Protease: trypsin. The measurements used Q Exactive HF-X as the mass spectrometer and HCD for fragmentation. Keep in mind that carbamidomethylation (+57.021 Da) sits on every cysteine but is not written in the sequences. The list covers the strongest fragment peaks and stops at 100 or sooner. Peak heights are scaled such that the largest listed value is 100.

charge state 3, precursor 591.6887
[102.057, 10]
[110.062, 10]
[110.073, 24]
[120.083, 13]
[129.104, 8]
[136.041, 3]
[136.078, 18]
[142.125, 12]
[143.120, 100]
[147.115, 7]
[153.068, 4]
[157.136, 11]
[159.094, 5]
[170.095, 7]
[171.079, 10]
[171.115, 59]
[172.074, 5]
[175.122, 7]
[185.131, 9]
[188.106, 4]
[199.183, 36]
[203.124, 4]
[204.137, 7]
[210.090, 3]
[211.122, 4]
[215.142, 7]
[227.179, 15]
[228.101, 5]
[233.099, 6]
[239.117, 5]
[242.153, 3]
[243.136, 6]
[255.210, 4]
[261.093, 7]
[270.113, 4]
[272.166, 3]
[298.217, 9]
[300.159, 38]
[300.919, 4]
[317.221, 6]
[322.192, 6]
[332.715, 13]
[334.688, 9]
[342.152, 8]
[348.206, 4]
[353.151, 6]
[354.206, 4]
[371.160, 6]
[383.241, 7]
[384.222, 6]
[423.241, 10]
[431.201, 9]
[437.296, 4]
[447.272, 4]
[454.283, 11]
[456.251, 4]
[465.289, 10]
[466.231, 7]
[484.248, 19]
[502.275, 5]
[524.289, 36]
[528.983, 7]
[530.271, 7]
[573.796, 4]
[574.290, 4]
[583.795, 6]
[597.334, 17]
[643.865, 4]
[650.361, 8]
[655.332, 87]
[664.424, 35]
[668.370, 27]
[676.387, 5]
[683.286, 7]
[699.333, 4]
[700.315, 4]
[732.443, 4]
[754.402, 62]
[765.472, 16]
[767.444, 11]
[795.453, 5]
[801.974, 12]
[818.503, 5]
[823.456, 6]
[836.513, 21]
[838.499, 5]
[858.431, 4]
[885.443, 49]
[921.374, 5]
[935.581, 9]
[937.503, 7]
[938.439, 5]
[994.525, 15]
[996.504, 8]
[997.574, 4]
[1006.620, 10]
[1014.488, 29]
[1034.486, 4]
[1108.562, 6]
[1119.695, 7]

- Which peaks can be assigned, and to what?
  147.115 is y1 | 204.137 is y2 | 317.221 is y3 | 454.283 is y4 | 664.424 is y6 | 332.715 is y6(2+) | 765.472 is y7 | 383.241 is y7(2+) | 836.513 is y8 | 935.581 is y9 | 1006.620 is y10 | 1119.695 is y11 | 801.974 is y16(2+) | 171.115 is b2 | 767.444 is b8 | 129.104 is y1-18 | 818.503 is y8-18 | 143.120 is a2 | 242.153 is int AVA | 270.113 is int PN[Deamidated]G | 272.166 is int GTI | 298.217 is int IIA | 348.206 is int PLH | 371.160 is int PN[Deamidated]GT | 484.248 is int PN[Deamidated]GTI | 597.334 is int PN[Deamidated]GTII | 110.073 is H immonium

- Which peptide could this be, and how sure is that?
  {"AVPN[Deamidated]GTIIAVATPLHIGK": "95%"}